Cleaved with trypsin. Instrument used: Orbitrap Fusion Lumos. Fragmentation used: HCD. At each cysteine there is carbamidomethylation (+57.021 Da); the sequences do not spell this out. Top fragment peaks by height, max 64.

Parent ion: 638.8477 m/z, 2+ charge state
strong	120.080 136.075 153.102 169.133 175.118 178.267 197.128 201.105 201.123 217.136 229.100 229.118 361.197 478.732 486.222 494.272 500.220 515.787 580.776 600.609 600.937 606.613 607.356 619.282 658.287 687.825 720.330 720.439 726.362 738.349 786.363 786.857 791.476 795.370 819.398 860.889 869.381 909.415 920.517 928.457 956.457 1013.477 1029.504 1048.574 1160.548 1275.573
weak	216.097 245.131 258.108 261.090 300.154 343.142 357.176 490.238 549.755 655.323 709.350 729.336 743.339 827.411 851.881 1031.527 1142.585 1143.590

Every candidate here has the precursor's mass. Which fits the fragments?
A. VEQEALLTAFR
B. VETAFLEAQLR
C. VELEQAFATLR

The peptide is VEQEALLTAFR (A). Ion matches (b and y): 10 for A, 3 for B and 4 for C.

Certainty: very strong, 99%
Fragment assignments:
immonium F	120.080
y1	175.118
a2	201.123
b2	229.118
b3	357.176
b4	486.222
y4	494.272
y9-H2O 2+	515.787
y5	607.356
y6	720.439
y7	791.476
y8	920.517
y9	1048.574
Probable co-eluting peptide: VPMNTVDFGHVTEEWR, charge 3, m/z 639.64; its peaks: b2 197.128, y2 361.197, y3 490.238, y4 619.282, y5 720.330, y6 819.398, y7 956.457, y8 1013.477, y9 1160.548, y10 1275.573